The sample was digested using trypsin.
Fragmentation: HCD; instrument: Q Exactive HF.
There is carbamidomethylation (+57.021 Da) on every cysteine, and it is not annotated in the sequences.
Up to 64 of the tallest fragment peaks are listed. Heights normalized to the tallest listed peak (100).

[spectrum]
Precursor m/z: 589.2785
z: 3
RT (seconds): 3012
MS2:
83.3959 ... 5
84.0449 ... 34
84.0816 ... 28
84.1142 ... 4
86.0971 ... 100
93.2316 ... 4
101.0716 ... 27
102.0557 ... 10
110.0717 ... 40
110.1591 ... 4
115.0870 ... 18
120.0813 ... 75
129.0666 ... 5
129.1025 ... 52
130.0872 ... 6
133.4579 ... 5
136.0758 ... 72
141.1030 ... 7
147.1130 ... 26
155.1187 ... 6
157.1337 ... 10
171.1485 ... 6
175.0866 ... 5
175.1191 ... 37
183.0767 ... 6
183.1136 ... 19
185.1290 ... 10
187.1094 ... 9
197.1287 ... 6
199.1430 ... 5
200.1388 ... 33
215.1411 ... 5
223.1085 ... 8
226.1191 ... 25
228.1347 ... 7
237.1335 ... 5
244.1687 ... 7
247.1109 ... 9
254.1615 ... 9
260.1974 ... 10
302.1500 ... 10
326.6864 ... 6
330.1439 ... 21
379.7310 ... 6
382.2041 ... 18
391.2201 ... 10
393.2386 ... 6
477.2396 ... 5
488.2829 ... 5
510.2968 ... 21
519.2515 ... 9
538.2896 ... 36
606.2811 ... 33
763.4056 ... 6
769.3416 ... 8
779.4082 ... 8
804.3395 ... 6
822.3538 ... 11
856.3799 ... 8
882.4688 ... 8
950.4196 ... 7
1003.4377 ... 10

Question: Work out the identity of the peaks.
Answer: y5 = 519.2515 | y6 = 606.2811 | y7 = 769.3416 | y8 = 856.3799 | y9 = 1003.4377 | b2 = 254.1615 | b3 = 391.2201 | b4 = 538.2896 | b6 = 763.4056 | b6^2 = 382.2041 | b2-NH3 = 237.1335 | b3-H2O^2 = 187.1094 | a4 = 510.2968 | E-H2O immonium = 84.0449 | Q immonium = 101.0716 | E immonium = 102.0557 | H immonium = 110.0717 | F immonium = 120.0813 | Y immonium = 136.0758

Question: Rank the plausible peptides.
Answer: RPHFPQFSYSASGRE
How sure: confident, 99%
Could also be: none

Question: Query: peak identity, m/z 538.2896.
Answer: mz=538.2896; ion=b4; description=the first 4 residues (RPHF), charge 1+